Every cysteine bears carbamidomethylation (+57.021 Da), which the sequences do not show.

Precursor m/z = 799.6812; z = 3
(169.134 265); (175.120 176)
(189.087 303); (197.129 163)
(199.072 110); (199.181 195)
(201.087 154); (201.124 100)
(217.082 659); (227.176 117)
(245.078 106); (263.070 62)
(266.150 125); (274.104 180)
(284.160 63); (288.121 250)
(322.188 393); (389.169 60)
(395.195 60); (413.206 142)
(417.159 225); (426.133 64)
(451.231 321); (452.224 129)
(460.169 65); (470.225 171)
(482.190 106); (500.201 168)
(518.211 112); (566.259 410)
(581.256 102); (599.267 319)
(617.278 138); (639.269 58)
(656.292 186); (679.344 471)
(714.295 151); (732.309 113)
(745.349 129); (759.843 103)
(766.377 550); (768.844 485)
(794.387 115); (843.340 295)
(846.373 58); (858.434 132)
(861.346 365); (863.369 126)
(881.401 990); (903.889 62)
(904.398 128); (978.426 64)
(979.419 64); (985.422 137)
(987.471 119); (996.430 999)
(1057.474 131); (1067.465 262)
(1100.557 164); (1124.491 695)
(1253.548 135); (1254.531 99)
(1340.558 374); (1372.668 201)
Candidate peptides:
- SEAETVDEPVSEGADDSLDEFR, probability 0.99
PTMs: none
Elemental formula: C98H149N25O45
Explained intensity: 80%
Bonds covered: 18 of 21
Protein's organism: Homo sapiens
Residues the ladder does not order: S1-E2, P9-V10, S11-E12
Assigned peaks: 996.430 y_8, 881.401 y_7, 1124.491 y_10, 217.082 b_2, 766.377 y_6, 768.844 y_14^2, 679.344 y_5, 566.259 y_4, 322.188 y_2, 1340.558 y_12, 861.346 b_8, 451.231 y_3, 599.267 b_6-H2O, 189.087 a_2, 843.340 b_8-H2O, 169.134 int PV-CO, 1067.465 y_9, 288.121 b_3, 417.159 b_4, 274.104 int SEG, 175.120 y_1, 470.225 int PVSEG, 500.201 b_5-H2O, 197.129 int PV, 201.087 int EA, 714.295 b_7-H2O, 413.206 int EPVS, 617.278 b_6, 1057.474 b_10, 266.150 int PVS-H2O, 732.309 b_7, 518.211 b_5, 199.072 b_2-H2O, 245.078 int DE, 759.843 y_14-H2O^2, 201.124 int TV, 978.426 y_8-H2O, 284.160 int PVS, 389.169 a_4

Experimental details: Sample: Homo sapiens. Proteolysis was carried out with trypsin. Peptide fragmentation: HCD.